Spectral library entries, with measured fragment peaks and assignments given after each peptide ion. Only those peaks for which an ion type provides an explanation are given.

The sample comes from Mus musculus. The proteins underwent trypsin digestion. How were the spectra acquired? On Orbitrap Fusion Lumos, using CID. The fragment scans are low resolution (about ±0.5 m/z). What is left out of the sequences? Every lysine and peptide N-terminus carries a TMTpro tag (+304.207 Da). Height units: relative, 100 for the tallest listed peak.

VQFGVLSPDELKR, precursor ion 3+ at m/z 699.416
681.28 100.0 "y9²⁺";
425.21 78.1 "y4²⁺";
846.93 60.7 "y12²⁺";
679.36 34.9 "b3";
835.51 32.4 "b5";
532.18 21.9 "b2";
693.45 21.6 "precursor-H2O³⁺";
709.36 21.4 "y10²⁺";
404.15 21.4 "b1";
574.73 20.4 "y7²⁺";
1247.52 19.7 "b9";
736.28 19.6 "b4";
1061.52 17.4 "y6";
651.28 15.3 "a3";
948.48 14.8 "b6";
360.70 13.4 "y3²⁺";
1148.47 9.3 "y7"
Confidence in the match: 0.99

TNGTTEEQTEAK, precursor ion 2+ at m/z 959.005
950.15 100.0 "precursor-H2O²⁺";
1466.66 32.9 "b11";
1395.55 31.1 "b10";
522.27 27.4 "y2";
451.17 21.9 "y1";
1009.41 19.4 "y6";
1165.49 19.2 "b8";
1037.30 18.4 "b7";
1511.73 17.8 "y11";
752.32 17.2 "y4";
1239.53 15.2 "y8";
880.37 15.0 "y5";
908.42 14.9 "b6";
1397.70 13.9 "y10";
1266.51 10.4 "b9";
678.24 10.3 "b4";
651.28 9.5 "y3";
1138.49 8.4 "y7";
406.15 7.8 "b1";
761.21 5.8 "b5-H2O";
577.23 5.8 "b3";
1377.54 5.6 "b10-H2O";
863.36 5.5 "y5-NH3";
1340.62 5.0 "y9";
520.13 4.1 "b2";
779.31 4.1 "b5";
633.35 3.8 "y3-H2O";
862.40 3.6 "y5-H2O";
1222.55 3.3 "y8-NH3"
Confidence in the match: 0.99

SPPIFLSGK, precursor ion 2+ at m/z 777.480
581.81 100.0 "y8²⁺";
1162.83 88.7 "y8";
392.11 42.4 "b1";
595.26 24.2 "y3";
768.44 23.4 "precursor-H2O²⁺";
855.48 23.0 "y5";
959.53 17.8 "b6";
699.45 13.3 "b4";
846.39 12.1 "b5";
508.25 11.9 "y2";
708.46 11.5 "y4";
1065.68 8.3 "y7";
451.26 7.5 "y1";
1046.58 6.3 "b7";
1103.62 3.4 "b8";
856.43 2.6 "y5 iso1";
968.63 2.3 "y6";
568.32 2.1 "b3-H2O";
671.48 2.0 "a4"
Confidence in the match: 0.99